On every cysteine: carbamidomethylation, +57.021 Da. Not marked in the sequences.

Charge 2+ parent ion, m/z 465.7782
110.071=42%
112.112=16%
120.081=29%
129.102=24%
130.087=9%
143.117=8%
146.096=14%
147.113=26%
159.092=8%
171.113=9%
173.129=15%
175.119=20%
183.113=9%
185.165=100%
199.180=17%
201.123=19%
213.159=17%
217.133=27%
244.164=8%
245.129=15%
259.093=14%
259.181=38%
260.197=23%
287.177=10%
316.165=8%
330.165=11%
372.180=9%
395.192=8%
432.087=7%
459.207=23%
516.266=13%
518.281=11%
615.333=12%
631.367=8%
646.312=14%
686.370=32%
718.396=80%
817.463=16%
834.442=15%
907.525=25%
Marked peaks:
- y1-18, 129.10
- y1-17, 130.09
- y1, 147.11
- a2, 185.17
- b2, 213.16
- y2, 260.20
- internal-SLE, 330.17
- internal-SLEE, 459.21
- y4, 518.28
- y5, 631.37
- y6, 718.40
- y7, 817.46
Candidates, best first:
* LVSLEELK [99%]
Formula: C42H75N9O14
Monoisotopic mass: 929.5433 Da
Precursor mass error: -1.6 ppm
Explained intensity: 43%
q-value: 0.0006
Protein: Desmoplakin (DSP, E1BKT9)
Organism: Bos taurus

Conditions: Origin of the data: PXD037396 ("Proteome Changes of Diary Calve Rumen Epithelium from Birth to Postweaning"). The sample was obtained from Bos taurus. Experimental condition: strain: Holstein; material: rumen epithelium. The digesting enzyme was trypsin. Instrument used: Q Exactive HF. Fragmentation used: HCD.